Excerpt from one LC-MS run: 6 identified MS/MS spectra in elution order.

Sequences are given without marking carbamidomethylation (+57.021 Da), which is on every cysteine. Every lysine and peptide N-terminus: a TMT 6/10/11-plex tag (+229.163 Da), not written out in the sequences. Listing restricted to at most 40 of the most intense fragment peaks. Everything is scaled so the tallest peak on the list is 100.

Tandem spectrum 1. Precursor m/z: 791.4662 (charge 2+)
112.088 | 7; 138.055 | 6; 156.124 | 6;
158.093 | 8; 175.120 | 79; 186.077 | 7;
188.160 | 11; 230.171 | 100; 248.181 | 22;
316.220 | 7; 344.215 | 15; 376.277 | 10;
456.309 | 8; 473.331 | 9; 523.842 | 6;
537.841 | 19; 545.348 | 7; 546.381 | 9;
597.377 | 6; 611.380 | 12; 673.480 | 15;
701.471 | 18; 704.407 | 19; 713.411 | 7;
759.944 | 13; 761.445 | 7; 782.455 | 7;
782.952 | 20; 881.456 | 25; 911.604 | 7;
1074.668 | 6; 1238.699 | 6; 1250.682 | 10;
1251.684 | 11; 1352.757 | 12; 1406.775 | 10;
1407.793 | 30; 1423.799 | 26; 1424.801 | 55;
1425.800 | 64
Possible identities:
1. NKPLYFADR 0.99
Calculated mass: 1580.9081 Da
Peptide ends: one end was not made by the enzyme
Peaks accounted for: 112.088 (R-NH3 immonium); 158.093 (y1-NH3); 175.120 (y1); 230.171 (whole tag); 316.220 (a1); 344.215 (b1); 456.309 (b4++); 537.841 (b5++); 611.380 (b6++); 673.480 (a2); 701.471 (b2); 704.407 (b8++); 782.455 (parent-H2O++); 782.952 (parent-NH3++); 881.456 (y7); 911.604 (b4); 1074.668 (b5); 1238.699 (y8); 1407.793 (b8)

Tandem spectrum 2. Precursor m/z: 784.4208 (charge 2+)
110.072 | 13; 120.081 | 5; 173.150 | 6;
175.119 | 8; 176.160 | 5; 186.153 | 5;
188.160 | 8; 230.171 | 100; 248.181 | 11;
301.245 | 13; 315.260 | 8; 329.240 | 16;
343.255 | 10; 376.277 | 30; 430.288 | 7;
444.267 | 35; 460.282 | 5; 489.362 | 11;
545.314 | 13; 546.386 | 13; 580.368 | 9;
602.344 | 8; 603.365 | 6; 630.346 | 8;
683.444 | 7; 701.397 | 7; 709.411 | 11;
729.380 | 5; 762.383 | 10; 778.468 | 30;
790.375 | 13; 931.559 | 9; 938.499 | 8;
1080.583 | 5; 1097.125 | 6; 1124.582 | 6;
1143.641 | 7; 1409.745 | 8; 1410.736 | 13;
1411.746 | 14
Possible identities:
1. VDWCPTGFK 0.99
Calculated mass: 1566.8270 Da
Peptide ends: one end was not made by the enzyme
Peaks accounted for: 120.081 (F immonium); 230.171 (whole tag); 301.245 (a1); 329.240 (b1); 376.277 (y1); 444.267 (b2); 580.368 (y3); 630.346 (b3); 762.383 (a4); 778.468 (y5); 790.375 (b4); 938.499 (y6); 1124.582 (y7)

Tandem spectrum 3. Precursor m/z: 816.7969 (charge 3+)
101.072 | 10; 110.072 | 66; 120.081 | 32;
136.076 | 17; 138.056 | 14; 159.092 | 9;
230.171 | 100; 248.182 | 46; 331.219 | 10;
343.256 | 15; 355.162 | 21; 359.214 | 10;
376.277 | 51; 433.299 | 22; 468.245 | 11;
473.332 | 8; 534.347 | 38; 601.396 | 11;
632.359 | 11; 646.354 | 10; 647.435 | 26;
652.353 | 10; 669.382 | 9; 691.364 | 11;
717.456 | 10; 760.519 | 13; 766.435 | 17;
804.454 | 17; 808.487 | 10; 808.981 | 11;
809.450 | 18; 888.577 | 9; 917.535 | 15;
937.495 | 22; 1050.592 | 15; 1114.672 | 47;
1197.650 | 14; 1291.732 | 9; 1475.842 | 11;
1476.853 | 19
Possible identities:
1. TGTYR(cit)QLFHPEQLITGK 0.90
Calculated mass: 2447.3578 Da
Peaks accounted for: 101.072 (Q immonium); 110.072 (H immonium); 120.081 (F immonium); 136.076 (Y immonium); 230.171 (whole tag); 331.219 (b1); 355.162 (internal PEQ); 376.277 (y1); 433.299 (y2); 468.245 (internal PEQL); 534.347 (y3); 647.435 (y4); 652.353 (b4); 760.519 (y5); 888.577 (y6); 937.495 (b6); 1050.592 (b7); 1114.672 (y8); 1197.650 (b8)

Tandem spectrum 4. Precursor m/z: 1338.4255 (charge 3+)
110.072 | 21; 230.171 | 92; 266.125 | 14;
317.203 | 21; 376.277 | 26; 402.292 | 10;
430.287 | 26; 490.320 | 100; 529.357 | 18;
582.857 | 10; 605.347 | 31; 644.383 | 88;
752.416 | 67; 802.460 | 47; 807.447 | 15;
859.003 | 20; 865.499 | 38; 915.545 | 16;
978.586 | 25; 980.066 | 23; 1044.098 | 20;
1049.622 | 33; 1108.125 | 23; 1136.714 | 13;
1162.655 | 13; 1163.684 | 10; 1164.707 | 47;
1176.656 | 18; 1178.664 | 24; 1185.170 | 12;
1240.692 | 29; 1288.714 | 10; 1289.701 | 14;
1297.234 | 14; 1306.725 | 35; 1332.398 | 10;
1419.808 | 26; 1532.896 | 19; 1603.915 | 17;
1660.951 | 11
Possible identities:
1. SIVDYKPNLDLLEQQHQLIQEALIFDNK at M+1 0.99
Calculated mass: 4011.2290 Da
Peaks accounted for: 110.072 (H immonium); 230.171 (whole tag); 266.125 (internal QH); 317.203 (b1); 376.277 (y1); 402.292 (a2); 430.287 (b2); 490.320 (y2); 529.357 (b3); 582.857 (b6++); 605.347 (y3); 644.383 (b4); 752.416 (y4); 802.460 (b10++); 807.447 (b5); 859.003 (b11++); 865.499 (y5); 915.545 (b12++); 978.586 (y6); 980.066 (b13++); 1044.098 (b14++); 1049.622 (y7); 1108.125 (b15++); 1136.714 (a6); 1164.707 (b6); 1176.656 (b16++); 1178.664 (y8); 1240.692 (b17++); 1288.714 (y9-H2O); 1289.701 (y9-NH3); 1297.234 (b18++); 1306.725 (y9); 1419.808 (y10); 1532.896 (y11); 1603.915 (b10); 1660.951 (y12)

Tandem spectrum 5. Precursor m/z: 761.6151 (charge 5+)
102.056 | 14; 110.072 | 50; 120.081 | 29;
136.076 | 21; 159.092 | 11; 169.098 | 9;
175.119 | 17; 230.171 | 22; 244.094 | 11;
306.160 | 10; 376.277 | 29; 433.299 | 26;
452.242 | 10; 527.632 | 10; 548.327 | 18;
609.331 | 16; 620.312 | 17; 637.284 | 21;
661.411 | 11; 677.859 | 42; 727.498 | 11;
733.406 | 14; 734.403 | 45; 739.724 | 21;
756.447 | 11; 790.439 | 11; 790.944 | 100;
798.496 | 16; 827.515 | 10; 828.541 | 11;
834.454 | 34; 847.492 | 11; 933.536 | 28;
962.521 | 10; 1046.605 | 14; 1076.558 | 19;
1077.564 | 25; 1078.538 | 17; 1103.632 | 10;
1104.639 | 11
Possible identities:
1. SGNTFRPEVHLLPPPSEELALNELVTLTCLAR at M+1 0.85
2. SGNTFRPEVHLLPPPSEELALN(deam)ELVTLTCLAR 0.05
Either deamidation, or the instrument picked a heavier isotope.
Calculated mass: 3802.0290 Da
Peaks accounted for for the first candidate: 102.056 (E immonium); 110.072 (H immonium); 120.081 (F immonium); 175.119 (y1); 230.171 (whole tag); 244.094 (internal NE); 452.242 (b10+++); 527.632 (b12+++); 609.331 (b9++); 637.284 (internal PPPSEE); 677.859 (b10++); 733.406 (y6); 734.403 (b11++); 739.724 (b18+++); 790.944 (b12++); 834.454 (y7); 1046.605 (y9)

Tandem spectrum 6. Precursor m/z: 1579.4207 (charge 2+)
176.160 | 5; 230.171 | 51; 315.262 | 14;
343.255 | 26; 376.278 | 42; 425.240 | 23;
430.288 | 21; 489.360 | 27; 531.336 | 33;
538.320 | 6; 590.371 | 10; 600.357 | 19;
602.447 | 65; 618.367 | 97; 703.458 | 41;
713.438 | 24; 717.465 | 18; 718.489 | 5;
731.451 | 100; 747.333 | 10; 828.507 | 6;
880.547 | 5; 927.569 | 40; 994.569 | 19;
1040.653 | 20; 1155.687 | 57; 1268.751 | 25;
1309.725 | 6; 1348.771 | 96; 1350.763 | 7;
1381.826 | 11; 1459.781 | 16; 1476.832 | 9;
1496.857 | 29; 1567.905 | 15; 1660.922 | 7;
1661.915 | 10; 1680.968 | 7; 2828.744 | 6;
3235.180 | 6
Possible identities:
1. ISTSLPVLDLIDAIQPGSINYDLLK at M+1 0.99
Calculated mass: 3155.8099 Da
Peaks accounted for: 230.171 (whole tag); 315.262 (a1); 343.255 (b1); 376.278 (y1); 425.240 (internal PVLD); 430.288 (b2); 489.360 (y2); 531.336 (b3); 590.371 (a4); 600.357 (b4-H2O); 602.447 (y3); 618.367 (b4); 703.458 (a5); 713.438 (b5-H2O); 717.465 (y4); 731.451 (b5); 828.507 (b6); 880.547 (y5); 927.569 (b7); 994.569 (y6); 1040.653 (b8); 1155.687 (b9); 1268.751 (b10); 1348.771 (y10); 1381.826 (b11); 1459.781 (y11-NH3); 1476.832 (y11); 1496.857 (b12); 1567.905 (b13); 1660.922 (y13); 1661.915 (y13 isotope)

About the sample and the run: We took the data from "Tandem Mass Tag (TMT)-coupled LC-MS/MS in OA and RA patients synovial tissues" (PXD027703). Organism of origin: Homo sapiens. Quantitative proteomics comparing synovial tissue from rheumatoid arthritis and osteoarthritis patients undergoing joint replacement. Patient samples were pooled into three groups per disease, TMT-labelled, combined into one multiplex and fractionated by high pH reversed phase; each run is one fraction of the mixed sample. Sample conditions: run type: fraction series; material: synovial tissue; mixed groups: rheumatoid arthritis pools and osteoarthritis pools; extract: high pH reversed-phase peptide fraction. For digestion, trypsin was used. Spectra were recorded on Q Exactive using HCD fragmentation.